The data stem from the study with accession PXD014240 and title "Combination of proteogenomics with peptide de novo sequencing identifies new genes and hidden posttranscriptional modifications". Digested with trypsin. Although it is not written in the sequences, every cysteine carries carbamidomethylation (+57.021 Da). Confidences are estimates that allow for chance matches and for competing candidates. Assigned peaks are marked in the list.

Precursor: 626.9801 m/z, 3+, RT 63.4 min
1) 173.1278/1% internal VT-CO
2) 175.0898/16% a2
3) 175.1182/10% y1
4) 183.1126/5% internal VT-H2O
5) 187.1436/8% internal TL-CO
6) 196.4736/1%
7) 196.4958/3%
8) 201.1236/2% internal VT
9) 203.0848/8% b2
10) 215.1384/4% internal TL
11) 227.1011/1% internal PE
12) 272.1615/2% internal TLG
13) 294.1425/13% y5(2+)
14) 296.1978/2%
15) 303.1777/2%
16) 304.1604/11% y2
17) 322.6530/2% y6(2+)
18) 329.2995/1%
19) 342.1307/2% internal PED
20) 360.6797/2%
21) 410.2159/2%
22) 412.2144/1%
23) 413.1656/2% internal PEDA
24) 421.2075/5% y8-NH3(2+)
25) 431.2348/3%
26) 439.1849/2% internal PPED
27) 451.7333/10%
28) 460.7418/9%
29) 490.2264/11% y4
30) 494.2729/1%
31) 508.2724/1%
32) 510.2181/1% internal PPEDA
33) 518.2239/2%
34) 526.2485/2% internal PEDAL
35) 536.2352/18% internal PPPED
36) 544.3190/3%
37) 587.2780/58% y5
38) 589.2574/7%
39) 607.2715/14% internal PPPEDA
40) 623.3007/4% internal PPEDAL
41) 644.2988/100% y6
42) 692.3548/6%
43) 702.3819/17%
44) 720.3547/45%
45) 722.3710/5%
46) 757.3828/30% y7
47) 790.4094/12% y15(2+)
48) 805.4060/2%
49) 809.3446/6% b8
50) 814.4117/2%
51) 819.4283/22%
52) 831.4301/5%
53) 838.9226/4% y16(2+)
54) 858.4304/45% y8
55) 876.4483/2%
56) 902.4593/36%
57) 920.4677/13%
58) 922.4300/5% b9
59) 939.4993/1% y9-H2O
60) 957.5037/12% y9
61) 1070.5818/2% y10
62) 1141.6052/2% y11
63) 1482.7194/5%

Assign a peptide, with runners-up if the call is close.
AMPPPEDALVTLGPGEER [near certain, 99%]
Probable co-eluting peptide: MTQSEIEDLEGTLQAGR (3+), giving 303.18 -> y3 | 431.23 -> y4 | 544.32 -> y5 | 831.43 -> y8